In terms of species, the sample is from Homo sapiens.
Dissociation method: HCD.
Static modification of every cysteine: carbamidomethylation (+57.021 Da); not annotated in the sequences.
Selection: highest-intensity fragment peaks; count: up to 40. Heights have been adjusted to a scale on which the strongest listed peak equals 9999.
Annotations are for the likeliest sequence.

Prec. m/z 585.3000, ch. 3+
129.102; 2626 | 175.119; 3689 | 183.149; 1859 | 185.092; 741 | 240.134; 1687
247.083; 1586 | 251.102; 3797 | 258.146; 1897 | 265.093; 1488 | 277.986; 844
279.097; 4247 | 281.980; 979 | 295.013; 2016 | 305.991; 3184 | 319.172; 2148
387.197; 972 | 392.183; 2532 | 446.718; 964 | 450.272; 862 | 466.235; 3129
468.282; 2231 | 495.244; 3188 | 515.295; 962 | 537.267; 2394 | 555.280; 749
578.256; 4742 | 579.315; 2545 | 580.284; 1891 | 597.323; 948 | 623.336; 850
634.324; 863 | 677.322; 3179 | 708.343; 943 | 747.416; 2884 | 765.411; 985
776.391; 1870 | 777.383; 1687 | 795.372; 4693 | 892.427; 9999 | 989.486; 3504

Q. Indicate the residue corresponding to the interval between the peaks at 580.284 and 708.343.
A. For a gap of 128.059, the match is glutamine (Q), with residue mass 128.059.

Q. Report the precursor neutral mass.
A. (m/z − 1.00728) × 3 = 1752.878 Da.

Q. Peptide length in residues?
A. Residue count: 16.

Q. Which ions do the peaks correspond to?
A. y(1) 175.119; b(3)-H2O++ 185.092; b(2)-H2O 240.134; b(2) 258.146; y(8)++ 446.718; y(9)++ 495.244; b(5)-H2O 537.267; b(5) 555.280; y(5) 580.284; b(6)-H2O 634.324; y(6) 708.343; b(7) 765.411; y(7) 795.372; y(8) 892.427; y(9) 989.486

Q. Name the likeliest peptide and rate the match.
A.
1) EKEPAPLPPSQNSFGR (0.99)